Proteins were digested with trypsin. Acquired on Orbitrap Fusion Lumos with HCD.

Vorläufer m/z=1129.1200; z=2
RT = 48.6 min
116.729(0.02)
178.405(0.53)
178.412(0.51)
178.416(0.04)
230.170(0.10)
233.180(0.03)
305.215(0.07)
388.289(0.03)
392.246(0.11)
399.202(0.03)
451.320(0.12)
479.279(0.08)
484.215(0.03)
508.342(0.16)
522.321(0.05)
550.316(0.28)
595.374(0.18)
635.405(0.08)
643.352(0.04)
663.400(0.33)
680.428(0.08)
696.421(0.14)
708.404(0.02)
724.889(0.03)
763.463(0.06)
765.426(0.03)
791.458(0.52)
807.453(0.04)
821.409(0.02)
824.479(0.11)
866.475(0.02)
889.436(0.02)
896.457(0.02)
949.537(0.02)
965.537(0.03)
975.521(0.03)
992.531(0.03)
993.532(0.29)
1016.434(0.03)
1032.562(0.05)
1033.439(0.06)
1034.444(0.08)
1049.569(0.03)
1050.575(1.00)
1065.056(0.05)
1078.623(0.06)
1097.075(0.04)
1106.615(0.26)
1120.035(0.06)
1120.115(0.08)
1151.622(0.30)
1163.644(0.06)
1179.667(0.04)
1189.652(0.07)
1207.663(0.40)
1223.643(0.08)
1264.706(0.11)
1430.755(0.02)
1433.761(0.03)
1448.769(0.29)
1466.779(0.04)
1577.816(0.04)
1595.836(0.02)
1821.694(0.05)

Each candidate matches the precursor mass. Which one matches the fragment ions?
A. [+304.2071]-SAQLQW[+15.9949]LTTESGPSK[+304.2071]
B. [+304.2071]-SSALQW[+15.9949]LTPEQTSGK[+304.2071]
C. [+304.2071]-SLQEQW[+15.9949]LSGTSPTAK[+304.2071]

Answer B: [+304.2071]-SSALQW[+15.9949]LTPEQTSGK[+304.2071].

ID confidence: highly likely
Interpreted peaks: 305.215 [cleaved tag], 392.246 [b1], 451.320 [y1], 479.279 [b2], 508.342 [y2], 522.321 [a3], 550.316 [b3], 595.374 [y3], 635.405 [a4], 663.400 [b4], 696.421 [y4], 724.889 [y10-H2O++], 763.463 [a5], 791.458 [b5], 807.453 [y5-NH3], 824.479 [y5], 965.537 [a6], 975.521 [b6-H2O], 993.532 [b6], 1032.562 [y7-H2O], 1050.575 [y7], 1078.623 [a7], 1106.615 [b7], 1120.115 [prec-H2O++], 1151.622 [y8], 1179.667 [a8], 1189.652 [b8-H2O], 1207.663 [b8], 1264.706 [y9], 1433.761 [b10], 1448.769 [y10-H2O], 1466.779 [y10], 1577.816 [y11-NH3]